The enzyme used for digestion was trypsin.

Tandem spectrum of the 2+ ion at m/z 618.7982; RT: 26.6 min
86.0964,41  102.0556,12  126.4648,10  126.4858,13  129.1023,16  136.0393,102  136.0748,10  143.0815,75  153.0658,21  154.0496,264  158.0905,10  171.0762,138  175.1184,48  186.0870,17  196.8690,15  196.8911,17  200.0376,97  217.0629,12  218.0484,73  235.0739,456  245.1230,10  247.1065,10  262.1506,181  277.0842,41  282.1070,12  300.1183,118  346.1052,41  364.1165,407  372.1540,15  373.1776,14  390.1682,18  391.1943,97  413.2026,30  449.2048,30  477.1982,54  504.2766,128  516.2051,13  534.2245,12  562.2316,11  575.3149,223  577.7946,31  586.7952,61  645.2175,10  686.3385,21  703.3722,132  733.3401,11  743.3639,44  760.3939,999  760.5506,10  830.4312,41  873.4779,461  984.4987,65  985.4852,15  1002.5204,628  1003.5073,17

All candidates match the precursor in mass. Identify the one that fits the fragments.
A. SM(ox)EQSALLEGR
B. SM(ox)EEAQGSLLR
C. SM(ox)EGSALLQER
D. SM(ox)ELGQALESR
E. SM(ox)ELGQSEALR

Answer: D (SM(ox)ELGQALESR). Ion types: b and y; matched: 5 for A, 5 for B, 5 for C, 13 for D and 10 for E.

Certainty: secure
Fragment ions:
  86.0964 Imm-L/I
  102.0556 Imm-E
  158.0905 y1-NH3
  171.0762 b2-CH4SO
  175.1184 y1
  186.0870 internal GQ
  217.0629 b2-H2O
  235.0739 b2
  245.1230 y2-NH3
  262.1506 y2
  277.0842 internal M(ox)E
  300.1183 b3-CH4SO
  346.1052 b3-H2O
  364.1165 b3
  390.1682 internal M(ox)EL
  391.1943 y3
  413.2026 b4-CH4SO
  449.2048 a4
  477.1982 b4
  504.2766 y4
  534.2245 b5
  575.3149 y5
  586.7952 parent-CH4SO^2
  703.3722 y6
  743.3639 y7-NH3
  760.3939 y7
  873.4779 y8
  985.4852 y9-NH3
  1002.5204 y9